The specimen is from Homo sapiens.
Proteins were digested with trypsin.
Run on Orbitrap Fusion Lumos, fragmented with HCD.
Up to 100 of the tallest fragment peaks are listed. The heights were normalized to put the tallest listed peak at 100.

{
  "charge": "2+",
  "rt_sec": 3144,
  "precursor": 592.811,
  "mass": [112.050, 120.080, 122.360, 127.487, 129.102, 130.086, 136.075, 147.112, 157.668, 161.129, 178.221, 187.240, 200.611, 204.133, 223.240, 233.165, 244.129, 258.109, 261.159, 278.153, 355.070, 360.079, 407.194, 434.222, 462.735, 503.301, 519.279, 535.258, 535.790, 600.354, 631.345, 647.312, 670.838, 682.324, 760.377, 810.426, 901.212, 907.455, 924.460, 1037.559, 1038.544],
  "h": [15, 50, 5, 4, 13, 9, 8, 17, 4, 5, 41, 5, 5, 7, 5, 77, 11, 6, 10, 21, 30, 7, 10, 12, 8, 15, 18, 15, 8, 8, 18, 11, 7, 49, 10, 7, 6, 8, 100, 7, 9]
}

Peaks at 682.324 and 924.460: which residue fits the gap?
The spacing comes out at 242.136. That corresponds to lysine (K) with a diglycine remnant of ubiquitin, residue mass 242.138.

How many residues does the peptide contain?
8 residues long.

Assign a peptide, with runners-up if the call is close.
FIK[GG]FQEMK (0.99)

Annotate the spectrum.
120.080 -> imm F, 129.102 -> y1-H2O+, 130.086 -> y1-NH3+, 147.112 -> y1+, 233.165 -> a2+, 258.109 -> int. QE, 261.159 -> b2+, 278.153 -> y2+, 407.194 -> y3+, 462.735 -> y6++, 503.301 -> b3+, 519.279 -> y7++, 535.258 -> y4+, 647.312 -> int. K[GG]FQE, 682.324 -> y5+, 907.455 -> b6+, 924.460 -> y6+, 1037.559 -> y7+

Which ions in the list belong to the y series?
y1, y2, y3, y4, y5, y6 and y7.

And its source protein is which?
DNA replication licensing factor MCM7 (MCM7, P33993), residues 229 to 236.

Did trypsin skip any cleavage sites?
No missed cleavages.

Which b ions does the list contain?
b2, b3 and b6.